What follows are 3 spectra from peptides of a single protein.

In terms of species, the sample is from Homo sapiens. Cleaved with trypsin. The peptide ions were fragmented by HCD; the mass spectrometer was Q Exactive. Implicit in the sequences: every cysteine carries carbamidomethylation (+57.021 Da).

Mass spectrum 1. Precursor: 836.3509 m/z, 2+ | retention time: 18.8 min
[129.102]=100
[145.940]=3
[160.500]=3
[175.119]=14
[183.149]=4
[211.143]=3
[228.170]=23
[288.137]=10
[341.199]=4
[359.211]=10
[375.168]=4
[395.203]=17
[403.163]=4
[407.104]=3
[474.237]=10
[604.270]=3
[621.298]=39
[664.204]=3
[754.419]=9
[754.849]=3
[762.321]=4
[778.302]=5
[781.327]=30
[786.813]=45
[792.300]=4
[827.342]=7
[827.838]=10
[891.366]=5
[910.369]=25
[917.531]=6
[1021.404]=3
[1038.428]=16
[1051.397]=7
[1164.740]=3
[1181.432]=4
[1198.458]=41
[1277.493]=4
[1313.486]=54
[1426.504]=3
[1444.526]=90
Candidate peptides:
1. VKMDCQECPEGYR (0.99)
Ion assignments: y1+ = 175.12, y3+ = 395.20, y5+ = 621.30, y6+ = 781.33, y7+ = 910.37, y8+ = 1038.43, y9+ = 1198.46, y10+ = 1313.49, y11+ = 1444.53, y12++ = 786.81, b2+ = 228.17, b3+ = 359.21, b4+ = 474.24, b6+ = 762.32, b7+ = 891.37, b8+ = 1051.40, b10+ = 1277.49, y5-NH3+ = 604.27, y8-NH3+ = 1021.40, y9-NH3+ = 1181.43, y11-H2O+ = 1426.50, y12-NH3++ = 778.30, b2-NH3+ = 211.14, b3-H2O+ = 341.20, precursor-H2O++ = 827.34, precursor-NH3++ = 827.84, int KMD = 375.17, int MDC = 407.10

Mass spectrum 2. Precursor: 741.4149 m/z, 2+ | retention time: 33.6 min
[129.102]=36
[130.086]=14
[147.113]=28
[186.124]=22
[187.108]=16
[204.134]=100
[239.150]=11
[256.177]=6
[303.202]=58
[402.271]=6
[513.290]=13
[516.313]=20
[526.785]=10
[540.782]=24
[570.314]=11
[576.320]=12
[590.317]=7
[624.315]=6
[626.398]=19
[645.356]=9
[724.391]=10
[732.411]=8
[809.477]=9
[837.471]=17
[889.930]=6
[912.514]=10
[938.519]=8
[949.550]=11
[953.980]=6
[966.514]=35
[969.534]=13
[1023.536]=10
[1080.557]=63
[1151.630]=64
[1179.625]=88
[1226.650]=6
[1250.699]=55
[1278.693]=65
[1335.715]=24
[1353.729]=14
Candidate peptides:
1. VRAWGPGLEGGVVGK (0.99)
Ion assignments: y1+ = 147.11, y2+ = 204.13, y3+ = 303.20, y4+ = 402.27, y6+ = 516.31, y7+ = 645.36, y10+ = 912.51, y11+ = 969.53, y13+ = 1226.65, b2+ = 256.18, b4+ = 513.29, b5+ = 570.31, b7+ = 724.39, b8+ = 837.47, b9+ = 966.51, b10+ = 1023.54, b11+ = 1080.56, b11++ = 540.78, b12+ = 1179.63, b12++ = 590.32, b13+ = 1278.69, b14+ = 1335.72, y1-H2O+ = 129.10, y1-NH3+ = 130.09, y2-H2O+ = 186.12, y2-NH3+ = 187.11, b2-NH3+ = 239.15, a8+ = 809.48, a9+ = 938.52, a12+ = 1151.63, a13+ = 1250.70, precursor-H2O++ = 732.41

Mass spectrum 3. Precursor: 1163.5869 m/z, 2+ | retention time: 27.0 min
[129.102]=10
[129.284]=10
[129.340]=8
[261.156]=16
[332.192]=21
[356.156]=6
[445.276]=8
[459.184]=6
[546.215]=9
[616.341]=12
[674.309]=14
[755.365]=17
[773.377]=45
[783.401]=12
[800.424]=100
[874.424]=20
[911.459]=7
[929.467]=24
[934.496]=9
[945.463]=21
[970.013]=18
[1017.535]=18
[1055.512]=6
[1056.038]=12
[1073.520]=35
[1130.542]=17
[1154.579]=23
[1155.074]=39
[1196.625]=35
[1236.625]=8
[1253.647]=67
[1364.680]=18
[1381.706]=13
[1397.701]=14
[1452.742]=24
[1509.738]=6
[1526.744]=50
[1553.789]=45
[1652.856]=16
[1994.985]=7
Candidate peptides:
1. SQGDASKVTAQGPGLEPSGNIANK (0.99)
Ion assignments: y2+ = 261.16, y3+ = 332.19, y4+ = 445.28, y6+ = 616.34, y8+ = 800.42, y9+ = 929.47, y12+ = 1196.63, y13+ = 1253.65, y14+ = 1381.71, y15+ = 1452.74, y16+ = 1553.79, y17+ = 1652.86, y19++ = 934.50, y20++ = 970.01, y22++ = 1056.04, b5+ = 459.18, b6+ = 546.22, b7+ = 674.31, b8+ = 773.38, b9+ = 874.42, b10+ = 945.46, b11+ = 1073.52, b12+ = 1130.54, b15+ = 1397.70, b16+ = 1526.74, b21+ = 1994.99, y1-H2O+ = 129.10, y8-NH3+ = 783.40, y9-H2O+ = 911.46, y13-NH3+ = 1236.63, y14-NH3+ = 1364.68, b8-H2O+ = 755.37, b11-H2O+ = 1055.51, precursor-H2O++ = 1154.58, precursor-NH3++ = 1155.07, int PSGN = 356.16

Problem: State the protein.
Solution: Filamin-A (FLNA, P21333).